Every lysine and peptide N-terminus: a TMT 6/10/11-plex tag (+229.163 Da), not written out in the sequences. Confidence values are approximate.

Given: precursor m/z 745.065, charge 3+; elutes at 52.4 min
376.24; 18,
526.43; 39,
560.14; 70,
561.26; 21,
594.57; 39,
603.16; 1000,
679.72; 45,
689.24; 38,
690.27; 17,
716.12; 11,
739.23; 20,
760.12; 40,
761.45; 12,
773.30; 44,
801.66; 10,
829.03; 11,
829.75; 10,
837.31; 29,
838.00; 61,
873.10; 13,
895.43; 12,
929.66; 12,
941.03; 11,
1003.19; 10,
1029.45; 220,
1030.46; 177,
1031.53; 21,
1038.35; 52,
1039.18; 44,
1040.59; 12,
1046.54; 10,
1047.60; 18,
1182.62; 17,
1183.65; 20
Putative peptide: SQDEAPGDPIQQLNLK + a sodium ion in place of a proton (+21.982 Da) (site open)
Confidence in the match: 90%
Organism: Homo sapiens
Peak labels: 526.43 = b8^2 | 560.14 = b3 | 561.26 = b3 isotope | 603.16 = y3 | 679.72 = y10-H2O^2 | 689.24 = b4 | 690.27 = b4 isotope | 760.12 = b5 | 773.30 = y12^2 | 837.31 = y13^2 | 1182.62 = y8

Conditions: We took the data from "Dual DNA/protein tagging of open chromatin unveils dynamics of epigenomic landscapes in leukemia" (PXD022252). The sample derives from Homo sapiens. Experimental condition: material: nuclear lysate; extract: streptavidin enrichment of biotin-tagged chromatin proteins. Digestion enzyme: trypsin. The fragmentation method was CID, and the measurements were made on LTQ Orbitrap. Fragments were measured at unit resolution, so match them within 0.5 m/z.